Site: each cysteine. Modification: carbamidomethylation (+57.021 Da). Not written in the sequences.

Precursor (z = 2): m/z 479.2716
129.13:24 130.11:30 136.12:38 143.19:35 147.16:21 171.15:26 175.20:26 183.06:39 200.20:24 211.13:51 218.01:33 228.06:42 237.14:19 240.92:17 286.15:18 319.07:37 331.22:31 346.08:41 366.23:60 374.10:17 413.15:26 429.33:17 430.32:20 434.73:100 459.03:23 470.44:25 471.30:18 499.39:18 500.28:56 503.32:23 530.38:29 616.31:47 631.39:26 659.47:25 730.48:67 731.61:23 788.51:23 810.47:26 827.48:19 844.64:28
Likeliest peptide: LNNGEVLAK - very strong, 99%
Molecular formula: C41H72N12O14
Monoisotopic mass: 956.5291 Da
Mass error: -0.5 ppm
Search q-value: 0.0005
Protein's organism: Methylorubrum extorquens
Neutral mass: 956.529 Da
Labelled peaks: y1-18 129.13, y1 147.16, a2 or y2-18 200.20, b2-17 211.13, y2 218.01, b2 228.06, y3 331.22, y4-17 413.15, y4 430.32, p-18(2+) 470.44, y6 616.31, y7 730.48, y7 13C 731.61, y8-17 827.48, y8 844.64

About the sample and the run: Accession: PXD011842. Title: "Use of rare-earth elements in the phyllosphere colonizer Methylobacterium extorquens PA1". Taxon: Methylorubrum extorquens PA1. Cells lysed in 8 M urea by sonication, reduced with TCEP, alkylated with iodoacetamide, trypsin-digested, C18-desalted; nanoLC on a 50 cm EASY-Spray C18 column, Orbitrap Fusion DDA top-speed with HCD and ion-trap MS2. Sample conditions: strain: PA1; material: bacterial cells; setting: in planta (Arabidopsis thaliana phyllosphere). Proteins were subjected to digestion with trypsin. Spectra from Orbitrap Fusion, fragmentation method HCD. MS2 resolution: low (0.5 m/z tolerance).